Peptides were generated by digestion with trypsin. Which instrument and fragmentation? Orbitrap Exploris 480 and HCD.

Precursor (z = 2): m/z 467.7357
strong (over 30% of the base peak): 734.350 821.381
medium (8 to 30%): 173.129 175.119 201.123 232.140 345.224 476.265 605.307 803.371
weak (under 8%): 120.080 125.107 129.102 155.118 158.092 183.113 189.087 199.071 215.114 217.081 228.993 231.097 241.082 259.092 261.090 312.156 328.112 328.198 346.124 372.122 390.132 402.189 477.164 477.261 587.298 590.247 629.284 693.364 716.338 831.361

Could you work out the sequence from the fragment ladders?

In neutral form, the 2+ precursor at m/z 467.7357 has a mass of 933.457 Da.

With water plus a proton (19.018) as the starting point, the y ladder from the C-terminus reads:
y1 175.119: +156.101 = R
y2 232.140: +57.021 = G
y3 345.224: +113.084 = L/I
y4 476.265: +131.041 = M
y5 605.307: +129.042 = E
y6 734.350: +129.043 = E
y7 821.381: +87.031 = S
Last y ion to MH+: 113.08 = L/I

Here is the b series, read from the N-terminus and starting from a proton (1.007):
b2 201.123: +200.116 = possibly L/I + S, or T + V
b? 590.247: +389.124 = an open gap
Gap from the last b ion to MH+ - H2O: 326.21 = an open gap

Match: ISEEMLGR, calculated mass 933.459 Da. The ladders do not distinguish L from I.

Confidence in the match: 99%
Peaks accounted for: 158.092 (y1-NH3+) | 173.129 (a2+) | 175.119 (y1+) | 183.113 (b2-H2O+) | 189.087 (int SE-CO) | 199.071 (int SE-H2O) | 201.123 (b2+) | 215.114 (y2-NH3+) | 217.081 (int SE) | 231.097 (int EE-CO) | 232.140 (y2+) | 241.082 (int EE-H2O) | 259.092 (int EE) | 261.090 (int EM) | 312.156 (b3-H2O+) | 328.112 (int SEE-H2O) | 328.198 (y3-NH3+) | 345.224 (y3+) | 346.124 (int SEE) | 372.122 (int EEM-H2O) | 390.132 (int EEM) | 402.189 (y7-H2O++) | 476.265 (y4+) | 477.164 (int SEEM) | 587.298 (y5-H2O+) | 590.247 (b5+) | 605.307 (y5+) | 716.338 (y6-H2O+) | 734.350 (y6+) | 803.371 (y7-H2O+) | 821.381 (y7+)